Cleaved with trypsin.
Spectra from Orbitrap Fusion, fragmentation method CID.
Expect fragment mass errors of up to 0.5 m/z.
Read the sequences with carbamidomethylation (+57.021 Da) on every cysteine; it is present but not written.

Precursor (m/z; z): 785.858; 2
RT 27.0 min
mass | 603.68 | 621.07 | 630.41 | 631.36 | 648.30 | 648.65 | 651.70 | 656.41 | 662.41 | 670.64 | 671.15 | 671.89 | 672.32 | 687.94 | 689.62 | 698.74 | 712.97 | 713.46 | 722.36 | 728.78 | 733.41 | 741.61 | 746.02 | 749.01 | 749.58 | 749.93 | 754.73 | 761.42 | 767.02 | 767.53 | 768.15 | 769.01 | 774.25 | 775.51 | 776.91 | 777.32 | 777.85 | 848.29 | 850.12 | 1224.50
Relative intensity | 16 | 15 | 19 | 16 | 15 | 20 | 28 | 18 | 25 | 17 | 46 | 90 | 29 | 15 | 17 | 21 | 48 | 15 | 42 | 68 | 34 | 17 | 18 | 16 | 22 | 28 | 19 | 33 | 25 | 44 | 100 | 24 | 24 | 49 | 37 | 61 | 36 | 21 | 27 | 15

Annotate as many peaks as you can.
848.29: y7
728.78: y12²⁺
1224.50: b10
712.97: b12²⁺ +AE
776.91: p-H2O²⁺

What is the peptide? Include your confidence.
NCGDYLHHQVAEK (confidence 99%)